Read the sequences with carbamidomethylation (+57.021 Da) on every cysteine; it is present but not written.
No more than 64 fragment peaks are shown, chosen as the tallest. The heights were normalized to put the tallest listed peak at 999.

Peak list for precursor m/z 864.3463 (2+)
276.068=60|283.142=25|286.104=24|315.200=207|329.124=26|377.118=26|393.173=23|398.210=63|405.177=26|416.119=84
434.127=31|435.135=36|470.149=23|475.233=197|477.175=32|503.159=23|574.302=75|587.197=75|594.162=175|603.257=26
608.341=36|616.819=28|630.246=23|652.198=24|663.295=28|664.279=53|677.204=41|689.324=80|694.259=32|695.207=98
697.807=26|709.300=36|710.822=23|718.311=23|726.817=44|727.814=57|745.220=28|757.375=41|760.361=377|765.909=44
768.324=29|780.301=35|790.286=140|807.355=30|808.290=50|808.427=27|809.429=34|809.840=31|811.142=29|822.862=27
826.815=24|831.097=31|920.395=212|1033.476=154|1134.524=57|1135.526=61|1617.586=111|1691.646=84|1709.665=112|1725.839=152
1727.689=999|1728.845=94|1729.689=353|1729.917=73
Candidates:
  DCTGCTLCADVCPAK [99%]
PTMs: only the fixed ones; Formula: C66H110N20O26S4; Theoretical neutral mass: 1726.6783 Da; Intensity explained: 61%; Bonds covered: 11 of 14; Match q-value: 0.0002; Source protein: Pyruvate flavodoxin/ferredoxin oxidoreductase domain protein (Amuc_0799, B2UQ98); Residues: 757-771; Protein's organism: Akkermansia muciniphila; Specificity: one end was not made by the enzyme
Peak assignments:
276.068=60 = b2|283.142=25 = unassigned|286.104=24 = unassigned|315.200=207 = y3|329.124=26 = internal CPA|377.118=26 = b3|393.173=23 = unassigned|398.210=63 = unassigned|405.177=26 = unassigned|416.119=84 = b4-18
434.127=31 = b4|435.135=36 = unassigned|470.149=23 = unassigned|475.233=197 = y4|477.175=32 = unassigned|503.159=23 = unassigned|574.302=75 = y5|587.197=75 = unassigned|594.162=175 = b5|603.257=26 = unassigned
608.341=36 = unassigned|616.819=28 = unassigned|630.246=23 = unassigned|652.198=24 = unassigned|663.295=28 = unassigned|664.279=53 = unassigned|677.204=41 = b6-18|689.324=80 = y6|694.259=32 = unassigned|695.207=98 = b6
697.807=26 = unassigned|709.300=36 = unassigned|710.822=23 = unassigned|718.311=23 = y13-17^2+|726.817=44 = y13^2+|727.814=57 = unassigned|745.220=28 = unassigned|757.375=41 = unassigned|760.361=377 = y7|765.909=44 = unassigned
768.324=29 = unassigned|780.301=35 = a7|790.286=140 = b7-18|807.355=30 = unassigned|808.290=50 = b7|808.427=27 = unassigned|809.429=34 = unassigned|809.840=31 = unassigned|811.142=29 = unassigned|822.862=27 = unassigned
826.815=24 = unassigned|831.097=31 = unassigned|920.395=212 = y8|1033.476=154 = y9|1134.524=57 = y10|1135.526=61 = y10 isotope|1617.586=111 = unassigned|1691.646=84 = unassigned|1709.665=112 = unassigned|1725.839=152 = unassigned
1727.689=999 = prec|1728.845=94 = unassigned|1729.689=353 = unassigned|1729.917=73 = unassigned

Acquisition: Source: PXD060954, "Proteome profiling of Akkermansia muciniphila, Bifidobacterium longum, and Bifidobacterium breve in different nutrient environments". Sample organism: Akkermansia muciniphila ATCC BAA-835. The proteins had been digested by trypsin. The measurements were made on timsTOF Pro.